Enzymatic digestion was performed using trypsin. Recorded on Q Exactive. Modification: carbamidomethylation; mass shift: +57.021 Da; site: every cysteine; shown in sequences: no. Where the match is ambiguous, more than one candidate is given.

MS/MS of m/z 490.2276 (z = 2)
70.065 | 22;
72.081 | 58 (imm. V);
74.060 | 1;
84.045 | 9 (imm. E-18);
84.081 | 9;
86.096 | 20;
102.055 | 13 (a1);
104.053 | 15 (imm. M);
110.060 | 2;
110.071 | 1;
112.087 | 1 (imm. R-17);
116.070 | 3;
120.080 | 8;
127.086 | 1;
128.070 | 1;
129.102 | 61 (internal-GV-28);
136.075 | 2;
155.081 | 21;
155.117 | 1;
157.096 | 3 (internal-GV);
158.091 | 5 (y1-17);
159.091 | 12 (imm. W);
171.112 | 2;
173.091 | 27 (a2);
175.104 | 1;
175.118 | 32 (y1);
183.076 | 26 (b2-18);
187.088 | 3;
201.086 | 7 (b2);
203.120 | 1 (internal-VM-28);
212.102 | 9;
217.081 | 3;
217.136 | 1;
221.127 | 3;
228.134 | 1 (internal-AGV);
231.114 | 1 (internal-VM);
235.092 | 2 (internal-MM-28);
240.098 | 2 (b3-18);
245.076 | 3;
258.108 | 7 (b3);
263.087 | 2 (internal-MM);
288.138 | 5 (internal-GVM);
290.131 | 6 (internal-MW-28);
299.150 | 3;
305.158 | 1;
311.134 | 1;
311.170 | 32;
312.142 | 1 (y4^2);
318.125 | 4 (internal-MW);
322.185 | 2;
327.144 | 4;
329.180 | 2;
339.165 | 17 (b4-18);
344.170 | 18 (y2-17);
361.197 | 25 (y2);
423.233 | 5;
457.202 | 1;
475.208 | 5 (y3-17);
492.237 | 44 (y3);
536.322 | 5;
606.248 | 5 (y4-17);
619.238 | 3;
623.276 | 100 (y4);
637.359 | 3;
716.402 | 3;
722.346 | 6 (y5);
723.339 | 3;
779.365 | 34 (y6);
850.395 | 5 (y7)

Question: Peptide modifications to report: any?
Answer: The answer is no.

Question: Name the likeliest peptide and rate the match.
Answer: EAGVMMWR [99%]

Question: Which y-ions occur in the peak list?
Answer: y1, y2, y3, y4, y5, y6 and y7.